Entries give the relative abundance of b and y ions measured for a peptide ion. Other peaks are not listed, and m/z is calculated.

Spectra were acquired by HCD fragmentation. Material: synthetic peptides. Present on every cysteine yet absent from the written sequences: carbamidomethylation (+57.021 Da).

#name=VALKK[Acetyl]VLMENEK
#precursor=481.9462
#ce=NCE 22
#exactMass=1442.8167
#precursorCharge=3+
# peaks
1032.539, 10 = y8; 862.434, 10 = y7; 794.550, 100 = b7; 763.365, 300 = y6; 681.466, 280 = b6; 672.881, 879 = y11^2; 650.281, 609 = y5; 637.363, 999 = y10^2;
582.397, 70 = b5; 580.821, 110 = y9^2; 519.241, 220 = y4; 516.773, 10 = y8^2; 463.299, 30 = b8^2; 397.779, 220 = b7^2; 390.198, 40 = y3; 382.186, 100 = y6^2;
341.237, 180 = b6^2; 325.644, 70 = y5^2; 291.702, 10 = b5^2; 171.113, 200 = b2; 147.113, 10 = y1

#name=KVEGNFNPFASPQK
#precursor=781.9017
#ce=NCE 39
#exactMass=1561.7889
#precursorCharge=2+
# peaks
1104.547, 29 = b10; 888.457, 29 = y8; 789.389, 271 = b7; 774.414, 385 = y7; 677.362, 29 = y6; 675.346, 100 = b6; 530.293, 128 = y5; 528.278, 57 = b5;
459.256, 400 = y4; 372.224, 999 = y3; 357.213, 57 = b3; 275.171, 185 = y2; 228.171, 57 = b2; 147.113, 171 = y1

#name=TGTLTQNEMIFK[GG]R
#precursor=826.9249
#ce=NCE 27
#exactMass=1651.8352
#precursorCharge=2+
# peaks
1393.726, 90 = y10; 1280.642, 949 = y9; 1179.594, 849 = y8; 1051.535, 999 = y7; 937.492, 470 = y6; 845.400, 80 = b8; 808.450, 559 = y5; 747.890, 70 = y11^2;
697.366, 130 = y10^2; 677.409, 390 = y4; 640.824, 150 = y9^2; 602.314, 100 = b6; 564.325, 879 = y3; 474.256, 120 = b5; 417.257, 280 = y2; 373.208, 80 = b4;
260.124, 609 = b3; 175.119, 370 = y1; 159.076, 90 = b2

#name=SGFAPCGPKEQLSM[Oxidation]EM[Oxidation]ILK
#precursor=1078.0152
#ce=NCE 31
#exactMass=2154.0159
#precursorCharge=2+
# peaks
1792.864, 97 = y15; 1535.781, 32 = y13; 1478.759, 64 = y12; 1359.636, 97 = b13; 1272.604, 193 = b12; 1159.520, 97 = b11; 1031.462, 97 = b10; 1005.989, 64 = y17^2;
996.510, 64 = y8; 948.420, 64 = b17^2; 932.454, 161 = y16^2; 902.419, 129 = b9; 896.936, 870 = y15^2; 891.878, 97 = b16^2; 818.361, 258 = b15^2; 796.394, 64 = y6;
753.839, 64 = b14^2; 677.271, 64 = b7; 620.250, 97 = b6; 520.316, 129 = y4; 460.219, 64 = b5; 373.281, 161 = y3; 363.166, 322 = b4; 292.129, 999 = b3;
260.197, 354 = y2; 147.113, 193 = y1

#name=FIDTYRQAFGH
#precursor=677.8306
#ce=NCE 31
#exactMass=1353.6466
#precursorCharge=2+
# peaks
1199.584, 320 = b10; 1142.563, 160 = b9; 1094.501, 500 = y9; 995.495, 140 = b8; 979.474, 100 = y8; 924.457, 60 = b7; 878.427, 80 = y7; 715.363, 60 = y6;
604.296, 80 = y10^2; 547.754, 90 = y9^2; 490.241, 90 = y8^2; 376.187, 70 = b3; 360.167, 110 = y3; 261.160, 120 = b2; 213.098, 380 = y2; 156.077, 999 = y1

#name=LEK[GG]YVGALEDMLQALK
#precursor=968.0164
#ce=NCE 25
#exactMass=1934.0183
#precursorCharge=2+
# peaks
1675.836, 20 = b14; 1604.799, 30 = b13; 1476.740, 30 = b12; 1450.761, 330 = y13; 1287.698, 400 = y12; 1232.616, 40 = b10; 1188.629, 999 = y11; 1131.608, 150 = y10;
1117.589, 60 = b9; 1060.571, 260 = y9; 988.546, 110 = b8; 947.487, 220 = y8; 911.474, 190 = y15^2; 875.462, 170 = b7; 846.953, 460 = y14^2; 838.422, 60 = b14^2;
818.444, 240 = y7; 804.425, 90 = b6; 747.404, 739 = b5; 703.417, 60 = y6; 648.335, 300 = b4; 572.377, 30 = y5; 485.272, 400 = b3; 459.293, 80 = y4;
331.234, 100 = y3; 260.197, 50 = y2; 147.113, 40 = y1